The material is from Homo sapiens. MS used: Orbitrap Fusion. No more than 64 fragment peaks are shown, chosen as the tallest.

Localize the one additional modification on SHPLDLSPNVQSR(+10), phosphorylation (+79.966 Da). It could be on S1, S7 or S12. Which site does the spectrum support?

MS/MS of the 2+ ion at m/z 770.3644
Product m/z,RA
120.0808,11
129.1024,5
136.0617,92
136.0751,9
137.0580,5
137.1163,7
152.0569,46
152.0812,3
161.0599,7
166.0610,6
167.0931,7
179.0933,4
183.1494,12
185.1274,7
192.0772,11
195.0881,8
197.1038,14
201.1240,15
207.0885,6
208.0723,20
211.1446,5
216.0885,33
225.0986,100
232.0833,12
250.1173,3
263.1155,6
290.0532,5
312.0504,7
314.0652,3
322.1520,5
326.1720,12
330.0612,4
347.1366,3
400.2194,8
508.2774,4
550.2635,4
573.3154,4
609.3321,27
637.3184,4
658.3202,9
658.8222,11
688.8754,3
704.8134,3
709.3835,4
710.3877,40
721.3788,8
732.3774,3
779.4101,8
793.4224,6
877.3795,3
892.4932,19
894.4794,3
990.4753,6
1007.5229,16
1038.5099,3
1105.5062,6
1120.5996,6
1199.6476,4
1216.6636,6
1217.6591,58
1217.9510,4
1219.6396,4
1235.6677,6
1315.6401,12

The position is S7, as in SHPLDLS(ph)PNVQSR(+10). Ion(s) y3 at 400.2194 and y6 at 710.3877: match for S7, no match for S12. The fragment evidence, b2 at 225.0986, y11 2+ at 658.3202 and y11 at 1315.6401, agrees with S7 but not with S1.

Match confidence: 99%
Peak labels: 185.1274: y1 | 400.2194: y3 | 710.3877: y6 | 877.3795: y7 | 990.4753: y8 | 1105.5062: y9 | 1315.6401: y11 | 658.3202: y11 2+ | 225.0986: b2 | 322.1520: b3 | 550.2635: b5 | 779.4101: y7-H3PO4 | 892.4932: y8-H3PO4 | 1007.5229: y9-H3PO4 | 1120.5996: y10-H3PO4 | 1217.6591: y11-H3PO4 | 609.3321: y11-H3PO4 2+ | 207.0885: b2-H2O | 732.3774: b7-H3PO4 | 197.1038: a2 | 721.3788: p-H3PO4 2+ | 183.1494: int. PL-CO | 211.1446: int. PL | 326.1720: int. PLD | 658.8222: y11 2+ M+1